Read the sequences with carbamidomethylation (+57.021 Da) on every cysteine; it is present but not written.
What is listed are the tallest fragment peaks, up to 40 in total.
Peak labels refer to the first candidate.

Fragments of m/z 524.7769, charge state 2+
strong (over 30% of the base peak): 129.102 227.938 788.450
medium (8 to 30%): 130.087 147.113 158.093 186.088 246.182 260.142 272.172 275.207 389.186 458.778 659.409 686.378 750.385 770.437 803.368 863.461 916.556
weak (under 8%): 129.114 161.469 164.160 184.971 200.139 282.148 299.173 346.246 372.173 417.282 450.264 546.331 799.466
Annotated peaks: 147.11 [y1], 246.18 [y2], 750.39 [y6], 863.46 [y7], 186.09 [b2], 299.17 [b3], 803.37 [b7], 129.10 [y1-H2O], 130.09 [y1-NH3], 799.47 [y7-CH4SO], 282.15 [b3-NH3], 158.09 [a2]
Possible identities: {"NAINM[Oxidation]KDVK": "98%"}
Elemental formula: C43H77N13O15S
Calculated monoisotopic mass: 1047.5383 Da
Precursor error: +0.9 ppm
Probable co-eluting peptide: MKELEAAKK, 2+, precursor 524.30. Ions: 260.14 [b2], 275.21 [y2], 346.25 [y3], 389.19 [b3], 417.28 [y4], 659.41 [y6], 788.45 [y7]

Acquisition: The study's record names Mus musculus and Heterocephalus glaber. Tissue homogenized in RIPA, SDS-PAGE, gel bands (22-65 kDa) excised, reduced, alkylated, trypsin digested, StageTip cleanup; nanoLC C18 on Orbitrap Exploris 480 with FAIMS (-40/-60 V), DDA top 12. Sample conditions: extract: in-gel tryptic digest. For digestion, trypsin was used. Acquired on Orbitrap Exploris 480 with HCD.